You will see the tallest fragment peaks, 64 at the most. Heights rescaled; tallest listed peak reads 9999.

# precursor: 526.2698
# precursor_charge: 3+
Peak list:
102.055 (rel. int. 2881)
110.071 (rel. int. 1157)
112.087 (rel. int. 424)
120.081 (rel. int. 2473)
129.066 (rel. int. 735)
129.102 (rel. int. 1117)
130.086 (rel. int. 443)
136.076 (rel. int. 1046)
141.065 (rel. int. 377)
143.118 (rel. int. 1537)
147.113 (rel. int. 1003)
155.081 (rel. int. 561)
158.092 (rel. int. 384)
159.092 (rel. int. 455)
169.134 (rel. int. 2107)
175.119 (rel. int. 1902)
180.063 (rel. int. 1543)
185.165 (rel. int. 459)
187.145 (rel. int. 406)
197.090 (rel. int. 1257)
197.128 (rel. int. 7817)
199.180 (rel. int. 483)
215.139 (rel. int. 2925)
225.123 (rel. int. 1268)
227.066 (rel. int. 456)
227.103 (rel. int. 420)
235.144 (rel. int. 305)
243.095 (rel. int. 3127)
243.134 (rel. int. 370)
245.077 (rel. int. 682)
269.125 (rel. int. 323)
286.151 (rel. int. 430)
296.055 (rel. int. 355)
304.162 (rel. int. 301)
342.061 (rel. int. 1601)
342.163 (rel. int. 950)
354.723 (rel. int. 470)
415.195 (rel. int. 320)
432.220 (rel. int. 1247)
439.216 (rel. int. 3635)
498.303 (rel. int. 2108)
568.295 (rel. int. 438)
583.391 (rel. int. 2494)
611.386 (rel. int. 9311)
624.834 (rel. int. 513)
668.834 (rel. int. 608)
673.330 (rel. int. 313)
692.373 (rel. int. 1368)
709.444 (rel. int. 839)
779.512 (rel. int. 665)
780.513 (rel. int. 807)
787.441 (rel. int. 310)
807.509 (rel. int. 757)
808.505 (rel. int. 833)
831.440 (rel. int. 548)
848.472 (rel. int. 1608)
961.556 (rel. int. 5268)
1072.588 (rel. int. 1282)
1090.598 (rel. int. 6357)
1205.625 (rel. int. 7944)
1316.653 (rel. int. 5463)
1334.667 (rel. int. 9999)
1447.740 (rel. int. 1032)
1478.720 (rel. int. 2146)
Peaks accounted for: y1 +R 175.12, y2 +E 304.16, y3 +Q 432.22, y5 +FL 692.37, y6 +R 848.47, y7 +L 961.56, y8 +E 1090.60, y9 +D 1205.63, y10 +E 1334.67, y11 +L 1447.74, b2 +EL 243.13, y1-NH3 158.09, y2-H2O 286.15, y3-NH3 415.20, y6-NH3 831.44, y8-H2O 1072.59, y10-H2O 1316.65, b2-H2O 225.12, a1 102.06, a2 215.14, ED-H2O internal 227.07, ED internal 245.08, imm. R-NH3 112.09, imm. F 120.08
Matches:
1. ELEDELRFLQER	near certain
Mods: none
Molecular formula: C68H109N19O24
Bonds covered: 10 of 11
Observed mass: 1575.788 Da

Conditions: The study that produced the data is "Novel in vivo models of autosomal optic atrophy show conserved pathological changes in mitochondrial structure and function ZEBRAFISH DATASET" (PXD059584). Source species: Danio rerio. Sample details: material: larval heads. Protein digestion was performed with trypsin. Acquired on Q Exactive. The peak lists were processed by MaxQuant, which moves fragments of known charge to their 1+ m/z.